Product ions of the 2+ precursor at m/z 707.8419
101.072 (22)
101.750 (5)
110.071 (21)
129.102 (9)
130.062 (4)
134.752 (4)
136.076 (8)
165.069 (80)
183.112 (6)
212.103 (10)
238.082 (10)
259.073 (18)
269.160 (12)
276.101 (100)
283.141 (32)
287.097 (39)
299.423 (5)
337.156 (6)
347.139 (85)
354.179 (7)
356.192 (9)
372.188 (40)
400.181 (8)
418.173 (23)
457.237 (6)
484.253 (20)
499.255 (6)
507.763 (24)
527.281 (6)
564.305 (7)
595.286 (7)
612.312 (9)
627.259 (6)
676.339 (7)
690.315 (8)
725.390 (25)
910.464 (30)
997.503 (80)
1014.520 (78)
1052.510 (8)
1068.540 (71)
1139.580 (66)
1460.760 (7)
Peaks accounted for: 101.072 is imm. Q | 110.071 is imm. H | 212.103 is b2-64 | 259.073 is b2-17 | 269.160 is y2 | 276.101 is b2 | 283.141 is b3-64 | 347.139 is b3 | 354.179 is b4-64 | 356.192 is y3 | 418.173 is b4 | 457.237 is internal-LQQS | 484.253 is y4 | 499.255 is y9^2+ | 595.286 is y5-17 | 612.312 is y5 | 725.390 is y6 | 910.464 is y8 | 997.503 is y9 | 1068.540 is y10 | 1139.580 is y11
ID: M(ox)QAASGQLQQSHL
Confidence: almost certain
Alternatives: none
Modified residues: oxidation on M1; Elemental formula: C57H95N19O21S; Calculated mass: 1413.6671 Da; Error: +1.5 ppm; Matched intensity: 64%; Cleavages seen: 9 of 12; Residues the ladder does not order: M1-Q2, G6-Q7, H12-L13

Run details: Digested with trypsin. Mass spectrometer used: Q Exactive.